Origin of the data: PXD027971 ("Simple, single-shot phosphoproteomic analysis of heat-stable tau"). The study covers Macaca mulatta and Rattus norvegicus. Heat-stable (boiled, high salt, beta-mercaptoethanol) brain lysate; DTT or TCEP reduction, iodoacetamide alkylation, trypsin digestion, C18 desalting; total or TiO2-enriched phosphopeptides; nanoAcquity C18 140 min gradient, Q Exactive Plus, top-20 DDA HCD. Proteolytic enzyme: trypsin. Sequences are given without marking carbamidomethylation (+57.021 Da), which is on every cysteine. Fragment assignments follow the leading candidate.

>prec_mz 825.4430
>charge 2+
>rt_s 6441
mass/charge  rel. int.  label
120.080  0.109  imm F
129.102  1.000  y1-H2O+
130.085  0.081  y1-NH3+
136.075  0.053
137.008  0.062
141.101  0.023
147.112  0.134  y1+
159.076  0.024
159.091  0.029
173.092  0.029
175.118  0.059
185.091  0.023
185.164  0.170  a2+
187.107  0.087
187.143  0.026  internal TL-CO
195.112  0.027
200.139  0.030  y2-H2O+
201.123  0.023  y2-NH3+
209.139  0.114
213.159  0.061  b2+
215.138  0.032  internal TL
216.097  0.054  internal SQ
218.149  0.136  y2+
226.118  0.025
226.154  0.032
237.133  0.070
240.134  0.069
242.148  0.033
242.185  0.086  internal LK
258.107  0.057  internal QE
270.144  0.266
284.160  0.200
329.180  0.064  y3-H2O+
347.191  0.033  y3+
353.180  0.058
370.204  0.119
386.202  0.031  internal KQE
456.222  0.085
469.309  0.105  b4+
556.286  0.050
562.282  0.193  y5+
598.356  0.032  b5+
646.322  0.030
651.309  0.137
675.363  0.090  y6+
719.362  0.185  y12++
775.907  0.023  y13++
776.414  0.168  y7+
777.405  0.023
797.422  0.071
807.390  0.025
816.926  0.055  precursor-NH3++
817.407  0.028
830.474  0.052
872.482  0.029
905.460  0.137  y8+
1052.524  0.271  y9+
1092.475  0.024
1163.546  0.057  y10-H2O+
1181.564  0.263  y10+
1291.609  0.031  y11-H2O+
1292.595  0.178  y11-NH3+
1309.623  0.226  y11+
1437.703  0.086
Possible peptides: {"VLKQEFETLSQEAK": "99%"}
Bonds covered: 12 of 13; Neutral mass: 1648.871 Da; Residues whose order the peaks leave open: S10-Q11